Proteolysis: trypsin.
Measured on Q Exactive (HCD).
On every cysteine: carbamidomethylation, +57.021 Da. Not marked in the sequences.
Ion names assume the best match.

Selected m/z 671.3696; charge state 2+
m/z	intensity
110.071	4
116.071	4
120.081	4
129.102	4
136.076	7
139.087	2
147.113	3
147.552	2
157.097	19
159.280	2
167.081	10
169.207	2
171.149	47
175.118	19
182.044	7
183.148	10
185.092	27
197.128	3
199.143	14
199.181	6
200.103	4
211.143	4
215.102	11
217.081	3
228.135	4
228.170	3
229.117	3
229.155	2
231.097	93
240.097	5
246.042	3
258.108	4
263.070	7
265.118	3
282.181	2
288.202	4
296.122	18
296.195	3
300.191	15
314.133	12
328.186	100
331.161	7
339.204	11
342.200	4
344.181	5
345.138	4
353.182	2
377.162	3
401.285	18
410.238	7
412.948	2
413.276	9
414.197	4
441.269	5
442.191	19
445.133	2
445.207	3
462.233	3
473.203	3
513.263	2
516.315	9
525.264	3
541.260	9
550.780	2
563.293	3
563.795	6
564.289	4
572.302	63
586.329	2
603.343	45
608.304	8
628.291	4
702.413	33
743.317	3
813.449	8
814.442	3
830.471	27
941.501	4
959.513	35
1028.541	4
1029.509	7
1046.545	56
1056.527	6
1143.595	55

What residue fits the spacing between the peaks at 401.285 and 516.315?
The gap amounts to 115.030; the matching residue is aspartate (D) at residue mass 115.027.

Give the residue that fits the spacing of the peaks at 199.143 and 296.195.
Here the gap is 97.052, a match for proline (P) with its residue mass of 97.053.

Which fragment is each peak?
ion	m/z
y1	175.118
y2	288.202
y3	401.285
y4	516.315
y5	603.343
y6	702.413
y7	830.471
y8	959.513
y9	1046.545
y10	1143.595
y10^2	572.302
b2	199.143
b3	296.195
y7-NH3	813.449
y8-H2O	941.501
y9-H2O	1028.541
y9-NH3	1029.509
y10-H2O^2	563.293
a2	171.149
internal-PS-CO	157.097
internal-PS-H2O	167.081
internal-PS	185.092
internal-VP	197.128
internal-SE	217.081
internal-QV	228.135
internal-DI	229.117
internal-EQ-H2O	240.097
internal-EQ	258.108
internal-PSE-H2O	296.122
internal-PSE	314.133
internal-DIL	342.200
internal-SEQ	345.138
internal-PSEQ	442.191
internal-PSEQV	541.260
internal-PSEQVS	628.291

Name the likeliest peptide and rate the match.
VVPSEQVSDILR
Estimated confidence: high

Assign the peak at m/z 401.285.
m/z 401.285 corresponds to y3, i.e. the last 3 residues (ILR), charge 1+.

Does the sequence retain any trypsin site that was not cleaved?
The peptide contains none.

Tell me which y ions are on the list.
y1, y2, y3, y4, y5, y6, y7, y8, y9 and y10.

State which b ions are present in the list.
b2 and b3.